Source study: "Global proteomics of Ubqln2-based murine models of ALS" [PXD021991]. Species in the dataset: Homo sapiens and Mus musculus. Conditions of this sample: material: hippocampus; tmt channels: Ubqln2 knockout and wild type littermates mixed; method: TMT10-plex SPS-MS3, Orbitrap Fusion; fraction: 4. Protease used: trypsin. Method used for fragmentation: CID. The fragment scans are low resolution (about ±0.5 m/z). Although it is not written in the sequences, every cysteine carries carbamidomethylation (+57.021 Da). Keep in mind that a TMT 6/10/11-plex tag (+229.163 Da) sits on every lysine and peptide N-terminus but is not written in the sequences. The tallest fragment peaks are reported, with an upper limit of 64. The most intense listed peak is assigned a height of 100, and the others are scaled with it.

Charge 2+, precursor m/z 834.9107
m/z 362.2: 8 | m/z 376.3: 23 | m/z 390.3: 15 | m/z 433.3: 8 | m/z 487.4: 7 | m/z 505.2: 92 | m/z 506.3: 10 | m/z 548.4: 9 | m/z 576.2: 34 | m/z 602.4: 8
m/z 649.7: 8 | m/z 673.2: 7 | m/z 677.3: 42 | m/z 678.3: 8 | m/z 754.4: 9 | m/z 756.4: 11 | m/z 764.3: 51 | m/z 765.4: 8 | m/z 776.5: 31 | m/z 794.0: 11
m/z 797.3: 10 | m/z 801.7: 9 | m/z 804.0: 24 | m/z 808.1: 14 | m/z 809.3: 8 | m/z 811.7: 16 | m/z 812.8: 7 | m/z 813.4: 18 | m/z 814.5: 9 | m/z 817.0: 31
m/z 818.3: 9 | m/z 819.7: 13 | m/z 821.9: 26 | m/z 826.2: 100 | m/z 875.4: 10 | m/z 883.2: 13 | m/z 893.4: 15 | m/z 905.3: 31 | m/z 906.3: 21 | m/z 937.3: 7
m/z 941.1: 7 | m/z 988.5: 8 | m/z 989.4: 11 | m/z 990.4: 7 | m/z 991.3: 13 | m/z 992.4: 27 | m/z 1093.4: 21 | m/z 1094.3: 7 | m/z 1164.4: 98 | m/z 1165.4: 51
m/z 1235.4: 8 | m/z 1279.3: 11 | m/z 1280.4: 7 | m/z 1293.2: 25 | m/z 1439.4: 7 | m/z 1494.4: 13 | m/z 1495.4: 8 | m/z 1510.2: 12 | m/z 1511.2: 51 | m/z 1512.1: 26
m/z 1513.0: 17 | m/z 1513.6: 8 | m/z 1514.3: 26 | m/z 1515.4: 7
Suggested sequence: CGETVESGDEK [near certain]
Molecular formula: C62[13C]8H115N15[15N]2O27S | Monoisotopic mass: 1667.8078 Da | Intensity explained: 51% | Bonds covered: 5 of 10 | Organism: Mus musculus | Observed mass: 1667.807 Da | Order not shown by the fragments: C1-E3, T4-V5, S7-D9
Marked peaks: y1 376.3, y2 505.2, y5 764.3, y6 893.4, y8 1093.4, b3 576.2, b6 905.3, b9 1164.4, y6-18 875.4, a1 362.2, y4 or b4 677.3, y7 or b7 992.4, precursor-18(2+) 826.2, y2 isotope 506.3, y5 isotope 765.4, b6 isotope 906.3, y8 isotope 1094.3, b9 isotope 1165.4